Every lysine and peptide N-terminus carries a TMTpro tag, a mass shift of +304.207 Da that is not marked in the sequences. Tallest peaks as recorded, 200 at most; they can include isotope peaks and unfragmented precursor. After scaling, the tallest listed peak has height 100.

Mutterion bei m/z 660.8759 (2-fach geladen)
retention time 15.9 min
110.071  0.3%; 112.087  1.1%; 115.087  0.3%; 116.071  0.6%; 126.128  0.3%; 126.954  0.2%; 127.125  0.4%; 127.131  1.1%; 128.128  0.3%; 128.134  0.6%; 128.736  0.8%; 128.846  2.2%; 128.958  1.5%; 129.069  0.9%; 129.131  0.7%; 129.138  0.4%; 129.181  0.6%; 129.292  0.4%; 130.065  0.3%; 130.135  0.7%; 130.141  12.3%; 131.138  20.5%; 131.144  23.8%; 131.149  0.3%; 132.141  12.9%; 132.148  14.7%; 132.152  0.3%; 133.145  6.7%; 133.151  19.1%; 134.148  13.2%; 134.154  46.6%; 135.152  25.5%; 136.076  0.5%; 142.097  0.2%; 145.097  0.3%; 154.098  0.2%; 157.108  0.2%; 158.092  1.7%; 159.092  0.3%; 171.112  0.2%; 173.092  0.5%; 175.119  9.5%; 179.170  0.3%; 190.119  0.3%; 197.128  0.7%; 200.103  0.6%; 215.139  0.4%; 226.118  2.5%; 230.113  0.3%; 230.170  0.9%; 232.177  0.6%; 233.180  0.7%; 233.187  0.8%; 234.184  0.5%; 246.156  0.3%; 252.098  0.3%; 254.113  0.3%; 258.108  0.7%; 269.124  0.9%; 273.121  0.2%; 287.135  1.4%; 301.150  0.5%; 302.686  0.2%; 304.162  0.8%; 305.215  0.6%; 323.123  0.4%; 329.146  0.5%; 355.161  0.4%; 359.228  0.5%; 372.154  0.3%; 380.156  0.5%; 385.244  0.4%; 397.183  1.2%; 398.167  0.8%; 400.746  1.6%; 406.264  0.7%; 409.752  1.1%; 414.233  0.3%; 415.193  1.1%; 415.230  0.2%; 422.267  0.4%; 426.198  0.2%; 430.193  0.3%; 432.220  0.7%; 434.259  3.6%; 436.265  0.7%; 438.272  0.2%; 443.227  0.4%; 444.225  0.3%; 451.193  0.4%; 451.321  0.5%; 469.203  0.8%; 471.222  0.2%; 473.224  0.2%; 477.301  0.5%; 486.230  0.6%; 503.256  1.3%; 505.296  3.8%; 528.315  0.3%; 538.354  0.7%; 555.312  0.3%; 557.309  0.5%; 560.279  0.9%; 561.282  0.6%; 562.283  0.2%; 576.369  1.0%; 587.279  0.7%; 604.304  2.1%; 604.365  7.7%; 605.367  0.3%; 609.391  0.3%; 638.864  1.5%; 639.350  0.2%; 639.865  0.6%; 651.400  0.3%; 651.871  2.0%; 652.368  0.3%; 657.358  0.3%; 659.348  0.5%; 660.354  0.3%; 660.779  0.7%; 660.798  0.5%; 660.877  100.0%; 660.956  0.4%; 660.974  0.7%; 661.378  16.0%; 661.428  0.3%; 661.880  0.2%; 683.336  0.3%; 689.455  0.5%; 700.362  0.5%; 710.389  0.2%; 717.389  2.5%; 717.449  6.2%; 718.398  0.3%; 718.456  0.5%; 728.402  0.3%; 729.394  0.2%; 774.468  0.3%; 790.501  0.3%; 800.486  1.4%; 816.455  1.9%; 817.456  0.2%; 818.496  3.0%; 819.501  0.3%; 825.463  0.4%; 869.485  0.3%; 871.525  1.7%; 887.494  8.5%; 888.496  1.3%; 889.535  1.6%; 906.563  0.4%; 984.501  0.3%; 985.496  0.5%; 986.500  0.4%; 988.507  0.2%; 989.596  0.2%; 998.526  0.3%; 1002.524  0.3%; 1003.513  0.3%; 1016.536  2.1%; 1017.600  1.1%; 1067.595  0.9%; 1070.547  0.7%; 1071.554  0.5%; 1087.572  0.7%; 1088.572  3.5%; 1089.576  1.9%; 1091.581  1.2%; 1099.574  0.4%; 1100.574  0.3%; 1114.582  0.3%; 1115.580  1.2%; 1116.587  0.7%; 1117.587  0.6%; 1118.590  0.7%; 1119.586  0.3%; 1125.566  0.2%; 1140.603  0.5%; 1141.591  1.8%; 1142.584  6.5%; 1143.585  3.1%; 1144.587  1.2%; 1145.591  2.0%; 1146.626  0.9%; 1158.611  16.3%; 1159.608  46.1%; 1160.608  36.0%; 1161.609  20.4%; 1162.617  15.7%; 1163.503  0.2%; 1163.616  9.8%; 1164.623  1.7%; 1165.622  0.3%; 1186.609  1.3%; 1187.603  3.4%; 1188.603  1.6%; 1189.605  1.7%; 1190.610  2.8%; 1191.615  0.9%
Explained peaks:
112.087	imm(R-NH3)
126.128	tag reporter
127.125	tag reporter
127.131	tag reporter
128.128	tag reporter
128.134	tag reporter
129.131	tag reporter
129.138	tag reporter
130.135	tag reporter
130.141	tag reporter
131.138	tag reporter
131.144	tag reporter
131.149	tag reporter
132.141	tag reporter
132.148	tag reporter
132.152	tag reporter
133.145	tag reporter
133.151	tag reporter
134.148	tag reporter
134.154	tag reporter
135.152	tag reporter
157.108	y1-H2O
158.092	y1-NH3
175.119	y1
287.135	y2-NH3
301.150	int(TAQ)
304.162	y2
305.215	cleaved tag
329.146	int(AQE)
385.244	int(AVIT)
406.264	a1
414.233	int(ITAQ)
415.193	y3-NH3
430.193	int(TAQE)
432.220	y3
434.259	b1
477.301	a2
486.230	y4-NH3
503.256	y4
505.296	b2
576.369	a3
587.279	y5-NH3
604.304	y5
604.365	b3
605.367	b3 iso1
651.871	precursor-H2O++
652.368	precursor-H2O++ iso1
660.877	precursor++
661.378	precursor++ iso1
661.880	precursor++ iso2
689.455	a4
700.362	y6-NH3
717.389	y6
717.449	b4
718.398	y6 iso1
718.456	b4 iso1
790.501	a5
800.486	b5-H2O
816.455	y7
817.456	y7 iso1
818.496	b5
819.501	b5 iso1
869.485	y8-H2O
871.525	b6-H2O
887.494	y8
888.496	y8 iso1
889.535	b6
989.596	a7
1017.600	b7
1146.626	b8
Best match: EAVITAQER
Confidence: 0.99
Chemical formula: C50[13C]7H98N14[15N]2O19
Monoisotopic mass: 1319.7370 Da
Backbone bonds with an ion: 8 of 8
Taxon: Mus musculus
Precursor neutral mass: 1319.737 Da

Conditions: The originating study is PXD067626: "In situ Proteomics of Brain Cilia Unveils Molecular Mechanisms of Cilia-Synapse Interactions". Biological source: Mus musculus. Conditions of this sample: extract: streptavidin-enriched biotinylated proteins; fraction: fraction 2. For digestion, trypsin was used. The fragments were produced by HCD.